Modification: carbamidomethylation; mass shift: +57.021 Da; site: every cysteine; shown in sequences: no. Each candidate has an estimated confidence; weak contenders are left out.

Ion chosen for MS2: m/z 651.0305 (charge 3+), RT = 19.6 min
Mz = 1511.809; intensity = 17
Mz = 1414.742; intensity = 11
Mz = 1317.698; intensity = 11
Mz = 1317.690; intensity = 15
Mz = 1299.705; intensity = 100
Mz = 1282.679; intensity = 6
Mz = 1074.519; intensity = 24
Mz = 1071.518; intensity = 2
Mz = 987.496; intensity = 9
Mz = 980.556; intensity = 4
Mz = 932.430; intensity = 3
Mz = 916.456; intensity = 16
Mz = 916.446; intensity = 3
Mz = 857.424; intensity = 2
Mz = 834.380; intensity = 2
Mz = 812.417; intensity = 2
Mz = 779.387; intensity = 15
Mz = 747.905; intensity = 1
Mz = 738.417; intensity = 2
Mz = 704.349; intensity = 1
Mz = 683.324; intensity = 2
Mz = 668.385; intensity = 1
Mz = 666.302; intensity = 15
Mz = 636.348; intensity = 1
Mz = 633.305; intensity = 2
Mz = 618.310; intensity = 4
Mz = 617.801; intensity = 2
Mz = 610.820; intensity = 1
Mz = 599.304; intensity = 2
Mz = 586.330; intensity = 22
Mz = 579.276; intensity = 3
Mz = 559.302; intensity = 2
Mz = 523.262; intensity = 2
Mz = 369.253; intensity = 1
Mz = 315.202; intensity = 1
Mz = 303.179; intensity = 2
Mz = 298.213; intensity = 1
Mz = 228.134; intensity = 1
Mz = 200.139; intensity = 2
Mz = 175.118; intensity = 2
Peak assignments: y3 315.202; y14²⁺ 610.820; y15 1317.690; y16 1414.742; y17 1511.809; b3 298.213; b4 369.253; y2-H2O 200.139; y15-H2O 1299.705
Shortlist:
1. LLAAAPPPPAAAATAAGHSPAK (high)
Modified residues: none
Elemental formula: C88H143N25O25
Calculated monoisotopic mass: 1950.0687 Da
Mass error: +0.5 ppm
Cleavages seen: 7 of 21
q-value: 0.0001
Taxon: Chlamydomonas reinhardtii
Stretches of unproven order: L1-A3, P9-S19, P20-K22
Probable co-eluting peptide: NISAHISPCFR/2 at m/z 651.32, with y1 175.118; b2 228.134; b5 523.262; b6 636.348; y5 666.302; y6 779.387; y7 916.446; y9 1074.519

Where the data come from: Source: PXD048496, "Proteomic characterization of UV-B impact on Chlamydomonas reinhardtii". Sample origin: Chlamydomonas reinhardtii. Conditions of this sample: material: cells, membrane-enriched pellet; treatment: UV-B; time: 16 h; medium: High Salt Medium. Peptides were generated by digestion with trypsin. Note that the instrument was Q Exactive HF.